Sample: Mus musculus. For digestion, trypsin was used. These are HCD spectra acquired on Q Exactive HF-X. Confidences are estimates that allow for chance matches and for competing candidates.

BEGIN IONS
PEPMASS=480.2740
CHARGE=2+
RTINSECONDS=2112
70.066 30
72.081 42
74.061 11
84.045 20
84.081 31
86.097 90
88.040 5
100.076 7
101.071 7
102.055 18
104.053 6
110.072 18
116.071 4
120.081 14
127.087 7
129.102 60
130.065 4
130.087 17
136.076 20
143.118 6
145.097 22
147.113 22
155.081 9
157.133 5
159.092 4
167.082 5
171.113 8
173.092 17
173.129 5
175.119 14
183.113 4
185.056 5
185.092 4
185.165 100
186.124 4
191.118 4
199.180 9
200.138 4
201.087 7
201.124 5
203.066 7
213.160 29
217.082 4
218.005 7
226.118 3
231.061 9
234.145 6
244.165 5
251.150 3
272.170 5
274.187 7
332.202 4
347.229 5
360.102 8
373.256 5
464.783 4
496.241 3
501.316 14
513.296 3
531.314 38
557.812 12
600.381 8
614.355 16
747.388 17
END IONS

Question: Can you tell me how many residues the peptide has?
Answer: 9 amino acid residues.

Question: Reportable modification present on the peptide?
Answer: No reportable modification.

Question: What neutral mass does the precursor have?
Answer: 958.533 Da; that is (m/z − 1.00728) times 2.

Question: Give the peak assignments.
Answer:
mz,ion
147.11,y1
234.15,y2
347.23,y3
531.31,y5
747.39,y7
213.16,b2
129.10,y1-H2O
130.09,y1-NH3
185.17,a2
167.08,internal PS-H2O
173.13,internal SL-CO
183.11,internal SL-H2O
185.09,internal PS
201.12,internal SL
217.08,internal TD
70.07,imm P
72.08,imm V
74.06,imm T
84.08,imm K-NH3
86.10,imm L/I
88.04,imm D

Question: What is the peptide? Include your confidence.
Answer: VITDPSLSK
Certainty: 99%